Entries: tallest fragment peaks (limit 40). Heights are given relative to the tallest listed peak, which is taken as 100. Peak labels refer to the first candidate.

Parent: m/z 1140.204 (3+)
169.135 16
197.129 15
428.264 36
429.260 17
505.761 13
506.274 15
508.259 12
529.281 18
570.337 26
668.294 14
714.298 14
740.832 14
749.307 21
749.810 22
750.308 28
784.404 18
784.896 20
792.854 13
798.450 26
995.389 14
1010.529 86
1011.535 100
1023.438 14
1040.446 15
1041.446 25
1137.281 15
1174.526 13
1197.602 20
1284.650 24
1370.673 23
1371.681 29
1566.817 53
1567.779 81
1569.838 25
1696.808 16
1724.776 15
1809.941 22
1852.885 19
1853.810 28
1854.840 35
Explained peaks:
y10+ isotope 1011.535
y10+ 1010.529
y15+ 1566.817
y4+ 428.264
y13+ isotope 1371.681
b14++ 2nd isotope 750.308
y6+ 570.337
y8+ 798.450
y13+ 1370.673
b14++ isotope 749.810
b14++ 749.307
b10+ 1040.446
y10++ 505.761
b5+ 508.259
Proposed peptides:
- LGHEAGIDSC[+57.0215]PEC[+57.0215]AILEPVSSWPDLDAAPVGR (90%)
Share of listed intensity explained: 48%
Cleavages seen: 9 of 31
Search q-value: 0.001
Species: Aspergillus oryzae
Neutral mass: 3417.590 Da
Order taken from the database: L1-A5, G6-C10, P11-A14, I15-E17, P18-V19, S20-W22, P23-D24, L25-D26, P29-R32

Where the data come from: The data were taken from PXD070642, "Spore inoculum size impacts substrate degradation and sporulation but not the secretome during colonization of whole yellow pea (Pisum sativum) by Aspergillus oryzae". Organisms in this study: Lathyrus oleraceus and Aspergillus oryzae RIB40. Sample conditions: material: aqueous extract of colonized pea; time: 7 days; medium: whole yellow pea (solid-state fermentation). The proteins underwent trypsin digestion. Spectrometer: Orbitrap Exploris 480.